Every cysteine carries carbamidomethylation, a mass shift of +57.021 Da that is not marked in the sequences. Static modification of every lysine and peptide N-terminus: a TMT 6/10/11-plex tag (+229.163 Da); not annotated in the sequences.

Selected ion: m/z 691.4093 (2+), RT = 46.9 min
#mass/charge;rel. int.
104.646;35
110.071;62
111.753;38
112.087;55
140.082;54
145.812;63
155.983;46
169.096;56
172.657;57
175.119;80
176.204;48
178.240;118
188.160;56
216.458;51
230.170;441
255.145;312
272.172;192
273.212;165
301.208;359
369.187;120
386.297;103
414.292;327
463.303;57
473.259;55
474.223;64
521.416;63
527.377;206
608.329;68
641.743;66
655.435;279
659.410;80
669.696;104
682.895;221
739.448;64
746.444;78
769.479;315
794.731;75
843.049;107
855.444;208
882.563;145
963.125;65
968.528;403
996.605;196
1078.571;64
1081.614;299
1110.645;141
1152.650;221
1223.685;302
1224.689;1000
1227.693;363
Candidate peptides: {"AIIQNLNNPR": "almost certain"}
Modified residues: only the fixed ones
Formula: C57[13C]4H105N18[15N]O17
Monoisotopic mass: 1380.8040 Da
Matched intensity: 56%
Bonds covered: 9 of 9
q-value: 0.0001
Neutral mass: 1380.804 Da
Order taken from the database: none
Assignments:
112.087	imm. R-NH3
175.119	y(1)
230.170	tag ion
255.145	y(2)-NH3
272.172	y(2)
273.212	a(1)
301.208	b(1)
369.187	y(3)-NH3
386.297	a(2)
414.292	b(2)
527.377	b(3)
655.435	b(4)
682.895	precursor-NH3++
769.479	b(5)
855.444	y(7)
882.563	b(6)
968.528	y(8)
996.605	b(7)
1081.614	y(9)
1110.645	b(8)

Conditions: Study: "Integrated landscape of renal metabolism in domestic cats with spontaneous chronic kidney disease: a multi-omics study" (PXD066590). Biological source: Felis catus. Conditions of this sample: material: kidney medulla. Cleavage enzyme: trypsin. The spectra were recorded on Orbitrap Fusion Lumos.